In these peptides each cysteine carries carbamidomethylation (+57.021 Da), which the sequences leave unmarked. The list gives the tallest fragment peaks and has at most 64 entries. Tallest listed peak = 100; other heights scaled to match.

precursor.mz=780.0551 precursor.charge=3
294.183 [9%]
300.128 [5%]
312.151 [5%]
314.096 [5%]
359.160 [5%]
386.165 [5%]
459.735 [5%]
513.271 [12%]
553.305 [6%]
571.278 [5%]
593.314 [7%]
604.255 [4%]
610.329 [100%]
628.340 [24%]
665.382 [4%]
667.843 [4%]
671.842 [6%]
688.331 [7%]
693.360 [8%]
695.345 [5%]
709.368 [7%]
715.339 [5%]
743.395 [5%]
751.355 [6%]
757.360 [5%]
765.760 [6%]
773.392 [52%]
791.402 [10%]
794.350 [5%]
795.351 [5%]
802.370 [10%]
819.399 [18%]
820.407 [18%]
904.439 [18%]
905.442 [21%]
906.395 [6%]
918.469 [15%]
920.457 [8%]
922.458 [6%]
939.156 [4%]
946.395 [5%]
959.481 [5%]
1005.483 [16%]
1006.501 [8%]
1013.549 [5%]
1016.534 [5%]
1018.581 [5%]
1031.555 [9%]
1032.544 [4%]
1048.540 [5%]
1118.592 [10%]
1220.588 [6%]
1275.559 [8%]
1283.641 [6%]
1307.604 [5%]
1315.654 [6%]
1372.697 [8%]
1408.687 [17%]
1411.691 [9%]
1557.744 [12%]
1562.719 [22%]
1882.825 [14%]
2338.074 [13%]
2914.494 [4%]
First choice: no reliable match

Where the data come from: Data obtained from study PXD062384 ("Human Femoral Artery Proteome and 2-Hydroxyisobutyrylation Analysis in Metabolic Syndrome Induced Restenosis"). Sample source (organism): Homo sapiens. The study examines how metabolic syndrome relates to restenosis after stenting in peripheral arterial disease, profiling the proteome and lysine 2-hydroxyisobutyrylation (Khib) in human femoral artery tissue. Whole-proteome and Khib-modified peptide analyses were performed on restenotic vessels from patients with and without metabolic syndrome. Tissue ground in liquid nitrogen, lysed in Triton X-100 buffer with protease inhibitors, acetone precipitated, trypsin digested, reduced and alkylated, desalted on Strata X SPE; Khib peptide enrichment for the modification analysis; timsTOF Pro LC-MS/MS. Digested with trypsin. Mass spectrometer: timsTOF Pro. Fragment m/z values are singly charged equivalents where a charge could be assigned, and as recorded otherwise.